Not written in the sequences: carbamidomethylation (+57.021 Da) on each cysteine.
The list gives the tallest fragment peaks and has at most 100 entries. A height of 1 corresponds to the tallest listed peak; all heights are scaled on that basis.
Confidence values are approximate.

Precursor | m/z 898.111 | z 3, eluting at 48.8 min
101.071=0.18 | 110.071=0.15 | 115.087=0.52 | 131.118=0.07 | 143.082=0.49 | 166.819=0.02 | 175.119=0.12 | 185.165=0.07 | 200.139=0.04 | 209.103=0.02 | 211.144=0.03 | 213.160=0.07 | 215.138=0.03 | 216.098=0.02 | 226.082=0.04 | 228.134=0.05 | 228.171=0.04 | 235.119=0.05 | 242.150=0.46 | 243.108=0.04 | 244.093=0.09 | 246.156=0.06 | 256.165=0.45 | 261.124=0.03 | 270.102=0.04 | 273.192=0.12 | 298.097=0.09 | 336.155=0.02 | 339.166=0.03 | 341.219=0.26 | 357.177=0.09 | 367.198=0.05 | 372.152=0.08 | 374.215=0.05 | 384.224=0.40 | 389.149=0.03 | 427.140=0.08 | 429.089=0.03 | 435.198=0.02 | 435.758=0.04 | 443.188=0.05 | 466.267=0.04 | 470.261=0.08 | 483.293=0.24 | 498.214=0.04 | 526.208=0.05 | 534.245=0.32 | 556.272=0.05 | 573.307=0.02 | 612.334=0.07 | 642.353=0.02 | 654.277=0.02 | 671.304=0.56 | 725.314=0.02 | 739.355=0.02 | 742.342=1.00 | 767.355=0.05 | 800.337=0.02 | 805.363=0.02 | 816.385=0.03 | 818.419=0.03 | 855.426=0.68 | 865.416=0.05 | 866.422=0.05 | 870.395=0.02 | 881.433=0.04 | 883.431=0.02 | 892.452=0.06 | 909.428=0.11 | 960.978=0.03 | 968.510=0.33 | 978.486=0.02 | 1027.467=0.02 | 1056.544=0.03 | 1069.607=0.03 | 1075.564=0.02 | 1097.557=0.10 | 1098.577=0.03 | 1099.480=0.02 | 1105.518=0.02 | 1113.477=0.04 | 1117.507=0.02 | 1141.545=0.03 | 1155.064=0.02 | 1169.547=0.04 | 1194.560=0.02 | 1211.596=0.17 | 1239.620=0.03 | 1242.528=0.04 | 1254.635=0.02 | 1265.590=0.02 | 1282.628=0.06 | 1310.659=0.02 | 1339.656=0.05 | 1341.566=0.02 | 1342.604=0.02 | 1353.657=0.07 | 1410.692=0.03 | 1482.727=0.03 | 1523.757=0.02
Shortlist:
  (carb)-VLQVECHPYLAQNELIAHCQAR (99%)
Chemical formula: C115H182N36O35S2
Calculated mass: 2691.3010 Da
From protein: Aldo-keto reductase family 1 member A1 (AKR1A1, P14550)
Location: 182-203
Fragment ions: 742.342: y6 | 855.426: y7 | 671.304: y5 | 115.087: a1 | 143.082: b1 | 242.150: int. LQ | 256.165: b2 | 384.224: b3 | 968.510: y8 | 534.245: y4 | 341.219: int. LQV | 483.293: b4 | 101.071: immonium Q | 1211.596: y10 | 110.071: immonium H | 175.119: y1 | 909.428: b7 | 1097.557: y9 | 244.093: int. NE | 298.097: int. CH | 357.177: int. QVE | 372.152: int. QNE | 470.261: int. LQVE | 427.140: int. ECH | 1353.657: b11 | 612.334: b5 | 892.452: y15++ | 1282.628: b10 | 246.156: y2 | 443.188: int. AQNE | 374.215: y3 | 367.198: b3-NH3 | 228.134: int. QV | 526.208: int. VECH | 1339.656: y11 | 235.119: int. HP | 1169.547: b9 | 200.139: int. QV-CO | 226.082: int. NE-H2O | 228.171: a2 | 881.433: a7 | 243.108: int. QN | 466.267: b4-NH3 | 270.102: int. CH-CO | 339.166: int. QVE-H2O | 1410.692: y12 | 389.149: int. VEC | 261.124: int. PY | 960.978: y16++ | 1141.545: a9 | 336.155: y5++ | 1105.518: y18++ | 573.307: int. PYLAQ | 209.103: int. AH | 1254.635: a10 | 216.098: int. NE-CO | 725.314: y6-NH3 | 654.277: y5-NH3 | 1265.590: b10-NH3 | 1194.560: y10-NH3

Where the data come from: In terms of species, the sample is from Homo sapiens. Experimental condition: clinical group: histologically normal; time: adult; material: monocytes; extract: basic reversed-phase peptide fractionation; method: basic reversed-phase fractionation, LTQ Orbitrap Velos; fraction: 22. Fragmentation was carried out by HCD.